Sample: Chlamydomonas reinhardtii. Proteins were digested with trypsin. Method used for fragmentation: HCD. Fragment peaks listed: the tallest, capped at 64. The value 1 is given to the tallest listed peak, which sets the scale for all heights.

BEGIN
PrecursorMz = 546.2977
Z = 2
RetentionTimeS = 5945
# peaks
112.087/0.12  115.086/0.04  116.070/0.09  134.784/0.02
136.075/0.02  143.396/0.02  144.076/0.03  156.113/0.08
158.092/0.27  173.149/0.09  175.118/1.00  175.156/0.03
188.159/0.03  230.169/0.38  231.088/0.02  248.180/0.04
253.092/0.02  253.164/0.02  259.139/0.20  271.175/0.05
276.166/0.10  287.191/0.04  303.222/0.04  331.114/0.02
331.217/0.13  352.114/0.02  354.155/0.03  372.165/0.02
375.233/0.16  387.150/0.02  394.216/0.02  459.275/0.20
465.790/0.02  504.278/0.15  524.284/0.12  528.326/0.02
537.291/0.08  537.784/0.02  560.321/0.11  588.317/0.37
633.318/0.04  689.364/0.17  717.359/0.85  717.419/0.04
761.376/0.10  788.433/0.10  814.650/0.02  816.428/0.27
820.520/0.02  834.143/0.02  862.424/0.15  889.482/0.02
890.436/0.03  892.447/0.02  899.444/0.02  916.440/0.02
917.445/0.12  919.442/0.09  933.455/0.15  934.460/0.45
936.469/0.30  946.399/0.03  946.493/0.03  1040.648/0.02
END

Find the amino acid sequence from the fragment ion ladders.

The precursor ion at m/z 546.2977 carries charge 2+, so its neutral mass is 1090.581 Da.

Start at 19.018 (water plus a proton) and follow the y series from the C-terminus:
y1 175.118: +156.100 = R
y2 276.166: +101.048 = T
y3 375.233: +99.067 = V
y4 504.278: +129.045 = E
y5 633.318: +129.040 = E
y6 761.376: +128.058 = Q
Beyond the last y ion, up to the whole peptide (MH+): 330.21 = T with the terminal +229.16

b ions read from the N-terminal end; the starting point is a proton (1.007):
b1 331.217: +330.210 = T with the terminal +229.16
b2 459.275: +128.058 = Q
b3 588.317: +129.042 = E
b4 717.359: +129.042 = E
b5 816.428: +99.069 = V
From the final b ion to the full peptide (MH+, water subtracted): 257.15 = perhaps R + T (order unknown)

The assignment is (tmt)-TQEEVTR, and calculation gives its mass as 1090.582 Da.

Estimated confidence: very high, 99%
Assigned peaks: 112.087 = immonium R-NH3 | 158.092 = y1-NH3 | 175.118 = y1 | 230.169 = whole tag | 259.139 = y2-NH3 | 276.166 = y2 | 303.222 = a1 | 331.217 = b1 | 375.233 = y3 | 387.150 = int QEE | 459.275 = b2 | 504.278 = y4 | 537.291 = prec-H2O^2+ | 537.784 = prec-NH3^2+ | 560.321 = a3 | 588.317 = b3 | 633.318 = y5 | 689.364 = a4 | 717.359 = b4 | 761.376 = y6 | 788.433 = a5 | 816.428 = b5